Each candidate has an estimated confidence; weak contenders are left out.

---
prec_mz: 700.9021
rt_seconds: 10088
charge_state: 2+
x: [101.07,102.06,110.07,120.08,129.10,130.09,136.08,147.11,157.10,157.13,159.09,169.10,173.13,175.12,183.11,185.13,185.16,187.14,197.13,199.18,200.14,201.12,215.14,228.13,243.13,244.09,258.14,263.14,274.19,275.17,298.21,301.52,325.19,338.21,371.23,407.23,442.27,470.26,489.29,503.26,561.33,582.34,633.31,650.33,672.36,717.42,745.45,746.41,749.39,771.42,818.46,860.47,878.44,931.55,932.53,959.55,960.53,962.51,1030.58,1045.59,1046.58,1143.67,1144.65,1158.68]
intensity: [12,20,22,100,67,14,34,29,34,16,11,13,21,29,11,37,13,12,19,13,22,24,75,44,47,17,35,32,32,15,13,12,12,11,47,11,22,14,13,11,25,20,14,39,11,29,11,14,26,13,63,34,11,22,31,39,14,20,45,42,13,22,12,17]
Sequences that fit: {"ELLNLTSELLQK": "toss-up", "EILNLTSELLQK": "toss-up"}
Fragment matches, taking the likeliest candidate:
imm(Q): 101.07
a_1: 102.06
y_1-H2O: 129.10
y_1-NH3: 130.09
y_1: 147.11
a_2: 215.14
b_2: 243.13
y_2-NH3: 258.14
y_2: 275.17
b_3-H2O: 338.21
y_3-NH3: 371.23
a_4: 442.27
b_4: 470.26
y_6: 717.42
y_7: 818.46
y_8: 931.55
y_9: 1045.59
y_10: 1158.68

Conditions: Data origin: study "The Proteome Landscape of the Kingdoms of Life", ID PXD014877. Conditions of this sample: organism: Gallus gallus; fraction: high-pH fraction 7. Digestion enzyme: trypsin. Instrument and fragmentation method: Q Exactive, HCD.